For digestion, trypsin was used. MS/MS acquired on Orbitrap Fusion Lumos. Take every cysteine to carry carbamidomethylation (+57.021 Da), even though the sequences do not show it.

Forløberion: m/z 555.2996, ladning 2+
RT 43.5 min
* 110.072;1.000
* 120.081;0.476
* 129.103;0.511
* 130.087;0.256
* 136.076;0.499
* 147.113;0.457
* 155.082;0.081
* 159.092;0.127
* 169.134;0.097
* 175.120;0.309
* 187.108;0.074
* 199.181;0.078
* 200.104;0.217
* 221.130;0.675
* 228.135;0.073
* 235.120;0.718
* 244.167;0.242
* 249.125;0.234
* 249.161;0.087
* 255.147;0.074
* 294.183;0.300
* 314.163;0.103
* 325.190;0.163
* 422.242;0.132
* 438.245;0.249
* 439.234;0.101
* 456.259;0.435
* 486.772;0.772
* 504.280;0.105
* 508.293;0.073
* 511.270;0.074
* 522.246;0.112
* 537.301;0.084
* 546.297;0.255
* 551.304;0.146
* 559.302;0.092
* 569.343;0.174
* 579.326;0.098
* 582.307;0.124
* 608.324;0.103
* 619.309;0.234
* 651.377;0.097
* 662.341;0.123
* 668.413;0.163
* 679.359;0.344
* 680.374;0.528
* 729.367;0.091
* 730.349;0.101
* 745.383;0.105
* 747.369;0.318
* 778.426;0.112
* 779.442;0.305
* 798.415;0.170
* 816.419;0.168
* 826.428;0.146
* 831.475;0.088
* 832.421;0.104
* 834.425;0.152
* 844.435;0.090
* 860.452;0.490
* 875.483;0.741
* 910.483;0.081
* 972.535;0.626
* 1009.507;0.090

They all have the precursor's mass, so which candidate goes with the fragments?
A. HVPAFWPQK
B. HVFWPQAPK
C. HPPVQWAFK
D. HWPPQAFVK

C - HPPVQWAFK. Match counts for b and y ions: 3 for A, 4 for B, 13 for C and 3 for D.

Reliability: 0.99
Identified fragments:
imm(H) 110.072
imm(F) 120.081
y1-H2O+ 129.103
y1-NH3+ 130.087
y1+ 147.113
imm(W) 159.092
internal VQ 228.135
b2+ 235.120
y2+ 294.183
b3-H2O+ 314.163
internal PVQ 325.190
internal PPVQ 422.242
y7++ 438.245
y8++ 486.772
internal PVQW 511.270
precursor-H2O++ 546.297
y4+ 551.304
b5+ 559.302
internal PVQWA 582.307
internal PPVQW 608.324
y5+ 679.359
b6+ 745.383
y6+ 778.426
b7-H2O+ 798.415
b7+ 816.419
y7+ 875.483
y8+ 972.535